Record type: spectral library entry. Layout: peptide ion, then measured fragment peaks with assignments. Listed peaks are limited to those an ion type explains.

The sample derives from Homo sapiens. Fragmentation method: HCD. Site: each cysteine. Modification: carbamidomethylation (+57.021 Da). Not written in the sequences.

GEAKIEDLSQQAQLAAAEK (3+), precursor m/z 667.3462
	101.071: 67 Q immonium
	102.055: 32 E immonium
	129.102: 56 y1-H2O
	130.086: 12 y1-NH3
	147.112: 25 y1
	159.076: 18 a2
	187.071: 29 b2
	240.096: 23 b3-H2O
	258.108: 11 b3
	258.144: 10 y2-H2O
	276.155: 13 y2
	344.154: 10 internal-SQQ
	347.191: 30 y3
	356.700: 12 y7-H2O++
	386.201: 11 b4
	418.227: 41 y4
	456.251: 18 y9-H2O++
	463.236: 11 b9-H2O++
	472.240: 14 b9++
	489.264: 68 y5
	499.291: 15 b5
	520.279: 17 y10-H2O++
	602.349: 70 y6
	628.325: 25 b6
	713.382: 30 y7-NH3
	730.406: 66 y7
	743.352: 70 b7
	801.444: 100 y8
	856.436: 54 b8
	912.480: 25 y9-NH3
	925.455: 16 b9-H2O
	926.445: 11 b9-NH3
	929.500: 59 y9
	943.470: 33 b9
	1040.528: 12 y10-NH3
	1057.553: 12 y10
	1071.523: 16 b10
Reliability: 0.99

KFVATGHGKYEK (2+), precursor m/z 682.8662
	101.107: 6 a1
	129.102: 100 y1-H2O
	130.085: 5 y1-NH3
	147.112: 7 y1
	258.141: 4 y2-H2O
	259.145: 4 b2-NH3
	276.172: 5 b2
	347.240: 3 a3
	357.227: 14 b3-H2O
	375.236: 16 b3
	439.217: 18 y3
	446.271: 5 b4
	529.313: 4 b5-H2O
	536.284: 4 b10-H2O++
	545.286: 24 b10++
	547.322: 4 b5
	609.811: 5 b11++
	618.817: 23 y11++
	619.318: 23 y11++ isotope
	624.331: 16 y5
	673.862: 35 precursor-H2O++
	674.360: 35 precursor-NH3++
	761.388: 13 y6
	818.411: 21 y7
	919.459: 24 y8
	926.520: 6 b9
	972.482: 5 y9-H2O
	990.497: 43 y9
	1071.559: 13 b10-H2O
	1089.562: 41 y10
	1218.614: 14 b11
	1219.593: 4 y11-NH3
	1236.631: 23 y11
Reliability: 0.99

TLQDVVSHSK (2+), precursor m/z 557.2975
	101.071: 20 Q immonium
	110.072: 11 H immonium
	129.103: 6 y1-H2O
	130.086: 2 y1-NH3
	147.113: 3 y1
	169.097: 2 internal-VS-H2O
	187.108: 1 internal-VS
	187.144: 100 a2
	197.104: 1 internal-SH-CO
	197.129: 2 b2-H2O
	215.139: 19 b2
	216.134: 1 y2-H2O
	225.098: 7 internal-SH
	234.145: 8 y2
	242.150: 3 internal-LQ
	244.093: 9 internal-QD
	279.156: 1 y5++
	306.157: 2 internal-VSH-H2O
	312.130: 2 internal-SHS
	324.167: 4 internal-VSH
	343.162: 4 internal-QDV
	343.197: 3 b3
	353.193: 4 y3-H2O
	357.178: 2 internal-LQD
	371.204: 14 y3
	411.199: 3 internal-VSHS
	440.225: 4 y4-H2O
	441.228: 18 y8-H2O++
	441.721: 18 y8-NH3++
	450.234: 5 y8++
	458.236: 26 y4
	506.774: 3 y9++
	539.294: 5 y5-H2O
	548.297: 1 precursor-H2O++
	753.388: 2 y7-H2O
	771.400: 33 y7
	881.448: 8 y8-H2O
	882.433: 22 y8-NH3
	899.458: 31 y8
	1012.546: 1 y9
Reliability: 0.99

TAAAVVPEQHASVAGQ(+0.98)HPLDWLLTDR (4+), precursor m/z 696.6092
	110.071: 3 H immonium
	143.081: 2 internal-AA
	145.097: 21 a2
	171.113: 2 internal-AV
	171.150: 3 internal-VV-CO
	173.092: 31 b2
	175.119: 1 y1
	199.145: 1 internal-VV
	226.118: 1 b3-H2O
	242.150: 11 internal-AAV
	244.129: 20 b3
	270.182: 1 internal-AVV
	287.172: 1 a4
	297.156: 1 b4-H2O
	315.167: 13 b4
	341.219: 4 internal-AAVV
	355.160: 3 internal-PEQ
	386.242: 3 a5
	396.225: 5 b5-H2O
	414.234: 9 b5
	513.307: 1 b6
	564.805: 3 y9++
	682.340: 1 y18+++
	692.356: 5 precursor-NH3++++
	692.612: 2 precursor-NH3++++ isotope
	757.711: 65 y20+++
	758.045: 100 y20+++ isotope
	790.736: 34 y21+++
	791.067: 70 y21+++ isotope
	803.444: 3 y6
	823.759: 14 y22+++
	824.089: 29 y22+++ isotope
	847.435: 15 y23+++
	847.770: 41 y23+++ isotope
	854.941: 2 y15++
	871.116: 24 y24+++
	871.449: 64 y24+++ isotope
	890.455: 3 y16++
	890.956: 3 y16++ isotope
	918.467: 1 y7
	958.984: 4 y17++
	1128.598: 7 y9
	1136.062: 24 y20++
	1185.608: 3 y21++
Reliability: 0.99

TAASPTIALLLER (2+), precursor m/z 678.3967
	102.055: 4 E immonium
	145.097: 62 a2
	173.092: 100 b2
	175.118: 29 y1
	226.119: 9 b3-H2O
	244.128: 38 b3
	286.139: 3 internal-SPT
	304.163: 3 y2
	313.149: 12 b4-H2O
	331.160: 9 b4
	383.225: 7 internal-PTIA
	417.244: 10 y3
	513.319: 9 y9++
	530.327: 12 y4
	643.407: 18 y5
	714.448: 39 y6
	808.459: 8 b9-H2O
	827.531: 21 y7
	928.581: 18 y8
	1025.631: 91 y9
	1112.660: 22 y10
	1183.698: 22 y11
Reliability: 0.99

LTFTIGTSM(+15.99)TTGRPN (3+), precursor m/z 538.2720
	120.081: 76 F immonium
	159.076: 4 internal-GT
	171.112: 4 internal-IG
	187.144: 100 a2
	197.128: 21 b2-H2O
	215.139: 59 b2
	221.128: 35 internal-TF-CO
	230.113: 29 y2
	231.113: 25 internal-TF-H2O
	235.074: 6 internal-SM(+15.99)
	249.090: 5 internal-M(+15.99)T
	249.123: 36 internal-TF
	272.644: 3 y5++
	332.160: 16 internal-TFT-H2O
	336.120: 4 internal-TSM(+15.99)
	344.196: 28 b3-H2O
	350.170: 5 internal-TFT
	387.680: 7 y7-H2O++
	396.686: 6 y7++
	419.229: 4 internal-FTIG
	426.210: 13 y4-NH3
	431.197: 17 y8-H2O++
	443.236: 69 y4
	445.247: 28 b4-H2O
	463.253: 13 b4
	510.232: 19 y10-H2O++
	526.271: 15 y5-H2O
	527.259: 15 y5-NH3
	544.283: 71 y5
	566.775: 5 y11-H2O++
	617.301: 7 y12-H2O++
	627.322: 5 y6-H2O
	628.308: 13 y6-NH3
	645.330: 98 y6
	728.366: 11 y7-CH4SO
	792.366: 13 y7
	861.387: 6 y8-H2O
	879.392: 12 y8
	916.444: 4 y9-CH4SO
	973.466: 13 y10-CH4SO
	1019.462: 20 y10-H2O
	1037.466: 16 y10
Reliability: 0.99